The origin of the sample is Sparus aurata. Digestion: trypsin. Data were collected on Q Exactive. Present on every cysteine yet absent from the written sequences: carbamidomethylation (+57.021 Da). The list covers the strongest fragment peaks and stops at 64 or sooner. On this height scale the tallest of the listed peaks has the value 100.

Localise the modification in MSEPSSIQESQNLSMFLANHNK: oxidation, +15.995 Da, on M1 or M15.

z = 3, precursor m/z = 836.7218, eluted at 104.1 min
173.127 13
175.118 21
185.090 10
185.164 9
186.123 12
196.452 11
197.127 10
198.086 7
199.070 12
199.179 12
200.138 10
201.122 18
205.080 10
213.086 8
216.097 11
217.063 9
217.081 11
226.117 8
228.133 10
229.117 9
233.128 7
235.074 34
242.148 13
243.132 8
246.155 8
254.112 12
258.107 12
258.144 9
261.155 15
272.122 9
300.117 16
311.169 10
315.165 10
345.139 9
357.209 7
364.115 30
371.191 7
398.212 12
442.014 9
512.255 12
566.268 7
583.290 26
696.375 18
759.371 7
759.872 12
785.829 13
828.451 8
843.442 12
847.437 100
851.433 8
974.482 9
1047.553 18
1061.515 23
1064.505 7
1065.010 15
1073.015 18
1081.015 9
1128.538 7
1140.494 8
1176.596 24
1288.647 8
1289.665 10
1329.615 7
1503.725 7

The assignment to M1 agrees with b2 at 235.074, b3 at 364.115 and y9 at 1061.515, while the assignment to M15 does not. So it is M1: M[Oxidation]SEPSSIQESQNLSMFLANHNK.

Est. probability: 99%
Labelled peaks: 217.063 -> b2-H2O, 235.074 -> b2, 254.112 -> int(PSS-H2O), 261.155 -> y2, 272.122 -> int(PSS), 300.117 -> b3-CH4SO, 315.165 -> int(NLS), 345.139 -> int(QES), 364.115 -> b3, 371.191 -> int(IQE), 398.212 -> y3, 512.255 -> y4, 566.268 -> y5-NH3, 583.290 -> y5, 696.375 -> y6, 843.442 -> y7, 974.482 -> y8, 1061.515 -> y9, 1064.505 -> y19-NH3++, 1065.010 -> y19-NH3++ iso1, 1073.015 -> y19++, 1128.538 -> y20-H2O++, 1288.647 -> y11, 1503.725 -> y13